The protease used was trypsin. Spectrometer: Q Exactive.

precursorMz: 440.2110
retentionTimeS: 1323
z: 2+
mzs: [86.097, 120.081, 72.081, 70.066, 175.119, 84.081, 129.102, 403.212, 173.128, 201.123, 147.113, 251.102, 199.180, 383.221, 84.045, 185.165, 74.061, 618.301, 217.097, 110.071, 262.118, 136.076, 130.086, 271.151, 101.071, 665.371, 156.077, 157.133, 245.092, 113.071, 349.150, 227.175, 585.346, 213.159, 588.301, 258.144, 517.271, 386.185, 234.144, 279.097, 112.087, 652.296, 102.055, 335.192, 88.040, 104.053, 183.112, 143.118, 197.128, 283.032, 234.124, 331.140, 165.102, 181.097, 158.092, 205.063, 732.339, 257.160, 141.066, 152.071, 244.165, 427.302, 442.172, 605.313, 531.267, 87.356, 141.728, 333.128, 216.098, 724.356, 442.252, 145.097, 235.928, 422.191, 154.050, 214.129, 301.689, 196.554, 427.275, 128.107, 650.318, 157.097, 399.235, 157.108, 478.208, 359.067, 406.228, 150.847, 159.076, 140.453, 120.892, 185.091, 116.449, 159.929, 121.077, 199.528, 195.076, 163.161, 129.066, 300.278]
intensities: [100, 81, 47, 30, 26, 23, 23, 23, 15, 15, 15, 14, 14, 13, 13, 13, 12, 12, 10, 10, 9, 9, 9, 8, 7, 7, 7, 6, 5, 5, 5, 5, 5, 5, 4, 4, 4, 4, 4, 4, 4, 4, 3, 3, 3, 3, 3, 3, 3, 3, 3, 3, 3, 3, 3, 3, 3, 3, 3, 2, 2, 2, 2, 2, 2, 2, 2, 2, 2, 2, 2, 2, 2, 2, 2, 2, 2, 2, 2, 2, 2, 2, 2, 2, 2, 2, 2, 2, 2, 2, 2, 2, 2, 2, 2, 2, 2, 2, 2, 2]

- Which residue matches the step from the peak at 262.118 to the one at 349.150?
  Between the peaks lies a gap of 87.032, matching serine (S), for which the residue mass is 87.032.

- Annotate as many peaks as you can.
  175.119 y1 | 403.212 y3 | 531.267 y4 | 618.301 y5 | 732.339 y6 | 262.118 b2 | 349.150 b3 | 157.108 y1-H2O | 158.092 y1-NH3 | 386.185 y3-NH3 | 245.092 b2-NH3 | 331.140 b3-H2O | 234.124 a2 | 70.066 imm. P | 84.045 imm. Q-NH3 | 101.071 imm. Q | 104.053 imm. M | 112.087 imm. R-NH3 | 120.081 imm. F

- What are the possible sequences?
  FNSQPMR, probability 95%

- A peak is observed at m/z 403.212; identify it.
  m/z 403.212, ion y3, the last 3 residues (PMR), charge 1+.

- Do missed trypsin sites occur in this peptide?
  It has none.

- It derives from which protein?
  Apolipoprotein B-100-like (LOC115574656, A0A671W857), residues 1769 to 1775; the same sequence is also encoded elsewhere (other genes: 1).